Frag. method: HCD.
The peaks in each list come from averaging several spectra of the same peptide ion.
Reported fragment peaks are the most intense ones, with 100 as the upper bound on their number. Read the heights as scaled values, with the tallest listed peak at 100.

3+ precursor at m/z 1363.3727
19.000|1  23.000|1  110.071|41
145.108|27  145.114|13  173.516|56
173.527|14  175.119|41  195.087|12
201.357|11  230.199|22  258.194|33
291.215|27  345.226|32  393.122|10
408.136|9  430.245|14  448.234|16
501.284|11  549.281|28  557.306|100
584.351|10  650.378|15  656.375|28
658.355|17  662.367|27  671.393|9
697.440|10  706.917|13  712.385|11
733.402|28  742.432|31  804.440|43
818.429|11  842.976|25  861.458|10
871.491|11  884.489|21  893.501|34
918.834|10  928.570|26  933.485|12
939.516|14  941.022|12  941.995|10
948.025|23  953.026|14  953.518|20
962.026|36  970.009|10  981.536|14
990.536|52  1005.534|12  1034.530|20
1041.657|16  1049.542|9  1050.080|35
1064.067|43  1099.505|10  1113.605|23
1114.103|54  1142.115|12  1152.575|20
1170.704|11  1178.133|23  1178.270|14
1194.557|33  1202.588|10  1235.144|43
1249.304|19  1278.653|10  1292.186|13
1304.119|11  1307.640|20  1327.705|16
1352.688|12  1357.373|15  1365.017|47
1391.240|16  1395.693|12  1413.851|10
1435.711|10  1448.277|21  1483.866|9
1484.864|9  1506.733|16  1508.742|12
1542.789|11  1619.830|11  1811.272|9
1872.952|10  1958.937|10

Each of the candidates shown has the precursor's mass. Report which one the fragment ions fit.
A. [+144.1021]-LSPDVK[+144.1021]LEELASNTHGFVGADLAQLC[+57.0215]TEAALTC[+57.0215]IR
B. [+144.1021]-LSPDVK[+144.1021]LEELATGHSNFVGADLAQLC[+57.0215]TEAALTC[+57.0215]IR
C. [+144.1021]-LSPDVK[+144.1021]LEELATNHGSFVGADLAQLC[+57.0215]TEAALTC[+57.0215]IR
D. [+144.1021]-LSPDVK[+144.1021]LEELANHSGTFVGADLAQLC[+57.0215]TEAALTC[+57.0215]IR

Select A ([+144.1021]-LSPDVK[+144.1021]LEELASNTHGFVGADLAQLC[+57.0215]TEAALTC[+57.0215]IR).

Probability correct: 0.99
Fragment matches: Imm-H = 110.07, intact tag = 145.11, y(1)+ = 175.12, internal HG = 195.09, a(1)+ = 230.20, b(1)+ = 258.19, b(2)+ = 345.23, y(3)+ = 448.23, y(4)+ = 549.28, b(4)+ = 557.31, internal PDVK[+144.1021] = 584.35, b(9)++ = 650.38, b(5)+ = 656.38, y(5)+ = 662.37, internal PDVK[+144.1021]L = 697.44, b(10)++ = 706.92, y(6)+ = 733.40, b(11)++ = 742.43, y(7)+ = 804.44, b(13)++ = 842.98, b(14)-H2O++ = 884.49, b(14)++ = 893.50, b(6)+ = 928.57, y(8)+ = 933.49, b(15)-H2O++ = 953.03, b(15)-NH3++ = 953.52, b(15)++ = 962.03, b(16)-H2O++ = 981.54, b(16)++ = 990.54, y(9)+ = 1034.53, b(7)+ = 1041.66, b(17)++ = 1064.07, b(18)++ = 1113.61, b(18)++ isotope = 1114.10, b(19)++ = 1142.12, b(8)+ = 1170.70, y(10)+ = 1194.56, y(22)++ = 1202.59, b(21)++ = 1235.14, y(11)+ = 1307.64, prec-H2O+++ = 1357.37, b(24)++ = 1391.24, y(12)+ = 1435.71, b(11)+ = 1483.87, b(11)+ isotope = 1484.86, y(13)+ = 1506.73, y(14)+ = 1619.83